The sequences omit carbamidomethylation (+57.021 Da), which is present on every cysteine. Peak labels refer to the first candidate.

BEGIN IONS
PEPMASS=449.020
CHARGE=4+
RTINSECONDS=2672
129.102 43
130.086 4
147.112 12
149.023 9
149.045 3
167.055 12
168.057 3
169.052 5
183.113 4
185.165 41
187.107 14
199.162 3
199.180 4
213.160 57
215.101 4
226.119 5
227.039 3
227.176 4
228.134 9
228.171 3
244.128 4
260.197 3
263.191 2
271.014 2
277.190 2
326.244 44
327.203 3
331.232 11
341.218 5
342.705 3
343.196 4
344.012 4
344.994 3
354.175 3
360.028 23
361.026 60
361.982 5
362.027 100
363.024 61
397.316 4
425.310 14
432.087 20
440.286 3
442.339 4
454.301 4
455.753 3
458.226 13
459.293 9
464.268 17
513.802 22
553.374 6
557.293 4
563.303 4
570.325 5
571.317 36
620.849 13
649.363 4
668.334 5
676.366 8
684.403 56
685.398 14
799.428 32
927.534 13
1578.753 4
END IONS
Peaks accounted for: b_2 = 213.160 | y_6 = 684.403 | b_3 = 326.244 | y_1-H2O = 129.102 | a_2 = 185.165 | y_10++ = 571.317 | y_7 = 799.428 | y_9++ = 513.802 | y_8++ = 464.268 | int(VD-CO) = 187.107 | b_4 = 425.310 | int(DVKD) = 458.226 | y_8 = 927.534 | y_11++ = 620.849 | y_1 = 147.112 | y_3 = 331.232 | y_4 = 459.293 | int(VQ) = 228.134 | y_12-NH3++ = 676.366 | b_5 = 553.374 | int(LVQ) = 341.218 | int(PQ) = 226.119 | y_5-NH3 = 570.325 | a_4 = 397.316 | y_1-NH3 = 130.086 | int(LL) = 227.176 | int(KD) = 244.128 | int(VD) = 215.101 | int(LLVQ) = 454.301 | int(DVK) = 343.196 | int(LL-CO) = 199.180 | y_2 = 260.197 | int(VK) = 228.171 | int(PQQ) = 354.175 | y_8-NH3++ = 455.753 | int(LVQV) = 440.286 | int(VQV) = 327.203 | y_6++ = 342.705
Match: VLLVQVDVKDPQQALK (confident)
Modifications: none; Calculated monoisotopic mass: 1792.0458 Da; Backbone bonds with an ion: 13 of 15; Protein's organism: Homo sapiens; Neutral mass: 1792.051 Da; Order taken from the database: V1-L2, P11-Q12

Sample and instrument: The biological material was derived from Homo sapiens. The peptides come from proteins digested with trypsin. The spectra were recorded with HCD fragmentation.